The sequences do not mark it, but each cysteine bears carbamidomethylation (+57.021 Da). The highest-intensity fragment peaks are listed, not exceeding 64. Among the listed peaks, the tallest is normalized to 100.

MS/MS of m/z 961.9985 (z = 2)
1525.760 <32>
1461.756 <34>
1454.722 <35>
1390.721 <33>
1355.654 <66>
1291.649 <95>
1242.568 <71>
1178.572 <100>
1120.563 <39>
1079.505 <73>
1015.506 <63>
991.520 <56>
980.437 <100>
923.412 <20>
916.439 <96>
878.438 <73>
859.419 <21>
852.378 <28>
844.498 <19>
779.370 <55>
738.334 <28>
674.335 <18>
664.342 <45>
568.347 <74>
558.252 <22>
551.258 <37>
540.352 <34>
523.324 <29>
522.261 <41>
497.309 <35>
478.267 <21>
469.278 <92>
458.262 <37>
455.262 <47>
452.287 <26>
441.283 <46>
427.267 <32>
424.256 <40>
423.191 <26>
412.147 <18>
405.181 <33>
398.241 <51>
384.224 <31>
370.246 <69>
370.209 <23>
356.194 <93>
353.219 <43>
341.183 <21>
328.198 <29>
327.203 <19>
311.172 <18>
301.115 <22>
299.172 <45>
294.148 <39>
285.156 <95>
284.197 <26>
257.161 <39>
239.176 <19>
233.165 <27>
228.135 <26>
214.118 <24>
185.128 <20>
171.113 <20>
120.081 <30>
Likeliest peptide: LAGGVAVLYVGANSEVEM(ox)K
Confidence: 99%
Formula: C84H139N21O28S | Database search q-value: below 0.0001 | Residues whose order the peaks leave open: L1-A2, S14-E15, M18-K19
Peak annotations:
y2 294.148
y3 423.191
y4 522.261
y6 738.334
y7 852.378
y8 923.412
y9 980.437
y10 1079.505
y11 1242.568
y12 1355.654
y13 1454.722
y14 1525.760
b2 185.128
b4 299.172
b5 398.241
b6 469.278
b7 568.347
b9 844.498
y3-H2O 405.181
y4-CH4SO 458.262
y6-CH4SO 674.335
y8-CH4SO 859.419
y9-CH4SO 916.439
y10-CH4SO 1015.506
y11-CH4SO 1178.572
y12-CH4SO 1291.649
y13-CH4SO 1390.721
y14-CH4SO 1461.756
a5 370.246
a6 441.283
a7 540.352
GGV internal 214.118
GVA internal 228.135
AVL internal 284.197
AGGV internal 285.156
GVAV internal 327.203

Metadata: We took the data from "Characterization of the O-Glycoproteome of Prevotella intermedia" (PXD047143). Sampled organism(s): Prevotella intermedia ATCC 25611 = DSM 20706. Sample conditions: strain: ATCC 25611. Digestion protease: trypsin. Acquired on Orbitrap Fusion Lumos.